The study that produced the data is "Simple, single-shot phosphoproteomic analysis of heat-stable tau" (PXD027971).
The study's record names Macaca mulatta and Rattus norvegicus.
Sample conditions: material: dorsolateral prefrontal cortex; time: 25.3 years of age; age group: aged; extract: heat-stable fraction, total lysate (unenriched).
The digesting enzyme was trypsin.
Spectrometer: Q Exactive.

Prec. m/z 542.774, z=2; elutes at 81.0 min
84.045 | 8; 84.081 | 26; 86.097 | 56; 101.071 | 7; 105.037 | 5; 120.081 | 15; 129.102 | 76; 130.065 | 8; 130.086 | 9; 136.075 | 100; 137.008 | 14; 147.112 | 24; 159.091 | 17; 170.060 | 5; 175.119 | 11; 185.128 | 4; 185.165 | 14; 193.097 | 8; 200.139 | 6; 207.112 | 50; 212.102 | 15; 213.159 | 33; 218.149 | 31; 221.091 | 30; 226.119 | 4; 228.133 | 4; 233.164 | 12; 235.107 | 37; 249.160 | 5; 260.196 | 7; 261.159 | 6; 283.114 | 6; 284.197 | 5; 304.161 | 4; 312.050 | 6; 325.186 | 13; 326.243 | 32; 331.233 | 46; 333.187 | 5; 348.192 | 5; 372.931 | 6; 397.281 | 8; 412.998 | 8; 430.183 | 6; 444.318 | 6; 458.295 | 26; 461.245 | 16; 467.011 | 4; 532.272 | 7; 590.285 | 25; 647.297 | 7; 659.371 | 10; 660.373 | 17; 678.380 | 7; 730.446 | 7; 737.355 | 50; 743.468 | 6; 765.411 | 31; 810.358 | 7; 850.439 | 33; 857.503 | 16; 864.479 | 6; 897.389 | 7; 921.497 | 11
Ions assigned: 175.119 [y1], 333.187 [y3], 461.245 [y4], 590.285 [y5], 737.355 [y6], 850.439 [y7], 235.107 [b2], 348.192 [b3], 207.112 [a2], 84.045 [Imm-E-H2O], 86.097 [Imm-L/I], 101.071 [Imm-Q], 120.081 [Imm-F], 136.075 [Imm-Y]
Sequence: AYLFEQGTR
Confidence in the match: 99%
Mods: none | Elemental formula: C49H73N13O15 | Calculated monoisotopic mass: 1083.5349 Da | Order not shown by the fragments: A1-Y2, G7-T8
Likely also present: YGVSGYPTLK, charge 2, m/z 542.79; its peaks: 147.112 [y1], 221.091 [b2], 260.196 [y2], 458.295 [y4], 678.380 [y6], 765.411 [y7], 864.479 [y8], 921.497 [y9]